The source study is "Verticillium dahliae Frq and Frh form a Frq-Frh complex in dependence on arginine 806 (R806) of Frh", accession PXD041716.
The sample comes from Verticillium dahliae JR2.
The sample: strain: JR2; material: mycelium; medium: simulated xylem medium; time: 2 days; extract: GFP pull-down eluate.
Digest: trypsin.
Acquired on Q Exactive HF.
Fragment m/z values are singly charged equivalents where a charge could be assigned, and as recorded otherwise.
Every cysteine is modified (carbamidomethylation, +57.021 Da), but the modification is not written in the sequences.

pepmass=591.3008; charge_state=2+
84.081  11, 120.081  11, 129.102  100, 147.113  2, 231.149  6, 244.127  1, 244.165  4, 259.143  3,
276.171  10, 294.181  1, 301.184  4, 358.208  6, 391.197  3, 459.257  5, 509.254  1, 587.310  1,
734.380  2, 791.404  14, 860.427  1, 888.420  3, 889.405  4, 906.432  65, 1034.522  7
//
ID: FKN[Deamidated]GFQTGGPK
ID confidence: very high, 99%
PTMs: deamidation on N3
Molecular formula: C54H80N14O16
Intensity explained: 97%
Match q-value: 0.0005
Source protein: Ribosomal protein L37 (BJF96_g8757, A0A2J8F9L4)
Location: 74-84
Species: Verticillium dahliae
Neutral mass: 1180.587 Da
Order not shown by the fragments: none
Peak labels: 147.113 y1 +K, 244.165 y2 +P, 301.184 y3 +G, 358.208 y4 +G, 459.257 y5 +T, 587.310 y6 +Q, 734.380 y7 +F, 791.404 y8 +G, 906.432 y9 +N[Deamidated], 1034.522 y10 +K, 276.171 b2 +FK, 391.197 b3 +N[Deamidated], 129.102 y1-H2O, 888.420 y9-H2O, 889.405 y9-NH3, 509.254 y10-NH3++, 259.143 b2-NH3, 244.127 int. KN[Deamidated], 84.081 imm(K-NH3), 120.081 imm(F)